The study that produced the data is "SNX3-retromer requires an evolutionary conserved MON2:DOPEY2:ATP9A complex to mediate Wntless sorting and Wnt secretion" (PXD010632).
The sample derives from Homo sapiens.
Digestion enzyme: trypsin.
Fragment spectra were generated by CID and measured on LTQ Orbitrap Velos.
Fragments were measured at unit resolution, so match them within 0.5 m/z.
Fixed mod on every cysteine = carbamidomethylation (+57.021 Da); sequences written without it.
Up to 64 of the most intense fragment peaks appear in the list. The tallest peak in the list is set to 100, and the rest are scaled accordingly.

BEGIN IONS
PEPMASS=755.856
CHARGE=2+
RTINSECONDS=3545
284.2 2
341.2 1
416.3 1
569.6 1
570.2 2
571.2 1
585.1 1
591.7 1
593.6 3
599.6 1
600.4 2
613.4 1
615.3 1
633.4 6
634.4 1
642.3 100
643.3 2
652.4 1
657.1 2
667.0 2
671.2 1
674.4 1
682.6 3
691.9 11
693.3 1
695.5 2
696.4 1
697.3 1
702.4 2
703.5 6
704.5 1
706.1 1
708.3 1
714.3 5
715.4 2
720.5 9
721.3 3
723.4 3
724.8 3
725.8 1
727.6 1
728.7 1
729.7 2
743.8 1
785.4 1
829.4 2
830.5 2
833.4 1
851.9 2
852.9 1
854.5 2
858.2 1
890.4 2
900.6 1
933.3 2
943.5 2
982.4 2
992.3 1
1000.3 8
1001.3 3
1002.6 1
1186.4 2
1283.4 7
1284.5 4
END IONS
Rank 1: GAVPWGNDGGPSSSSK(+8)
Posterior probability: 0.99
Chemical formula: C57[13C]6H95N17[15N]2O24
Monoisotopic mass: 1509.6939 Da
Matched intensity: 63%
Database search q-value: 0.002
Organism: Homo sapiens
Measured neutral mass: 1509.697 Da
Order taken from the database: G1-A2, G9-K16
Fragment annotation: y13^2 642.3 | y14^2 691.9 | y11 1000.3 | y13 1283.4 | y13-H2O^2 633.4 | y8 714.3 | y13+i 1284.5 | y11+i 1001.3 | y12^2 593.6 | y12 1186.4 | y9 829.4 | y8+i 715.4 | y10 943.5 | y9+i 830.5